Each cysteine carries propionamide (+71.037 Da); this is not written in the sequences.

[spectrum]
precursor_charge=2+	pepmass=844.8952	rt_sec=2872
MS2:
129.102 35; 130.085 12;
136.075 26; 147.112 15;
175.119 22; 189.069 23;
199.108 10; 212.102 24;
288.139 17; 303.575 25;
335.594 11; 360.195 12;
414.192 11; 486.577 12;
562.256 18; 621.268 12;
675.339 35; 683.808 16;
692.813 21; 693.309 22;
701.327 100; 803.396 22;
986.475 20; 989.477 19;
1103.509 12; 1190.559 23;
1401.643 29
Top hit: MGVPNSNWQLSDANR
How sure: 99%
Mods: none
Elemental formula: C70H109N23O24S
Calculated mass: 1687.7737 Da
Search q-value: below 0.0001
Source protein: Myotubularin related protein 6 (MTMR6, A0AAA9S5S3)
Measured neutral mass: 1687.776 Da
Order taken from the database: M1-G2, P4-N5, S11-D12, A13-N14
Peak annotations:
  175.12 y1
  189.07 b2
  212.10 internal PN
  288.14 b3
  360.20 y3
  562.26 y5
  675.34 y6
  692.81 y12-NH3 2+
  693.31 y12-NH3 2+ isotope
  701.33 y12 2+
  803.40 y7
  989.48 y8
  1103.51 y9
  1190.56 y10
  1401.64 y12

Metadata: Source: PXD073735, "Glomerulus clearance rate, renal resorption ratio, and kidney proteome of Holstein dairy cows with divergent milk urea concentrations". The sample under study is from Bos taurus. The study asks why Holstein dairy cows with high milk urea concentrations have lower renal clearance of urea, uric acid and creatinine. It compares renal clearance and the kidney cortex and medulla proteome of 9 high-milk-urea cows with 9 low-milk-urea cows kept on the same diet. The sample: strain: German Holstein; material: kidney cortex and medulla; medium: total mixed ration, 15% crude protein. Cleavage enzyme: trypsin. The data come from Q Exactive HF.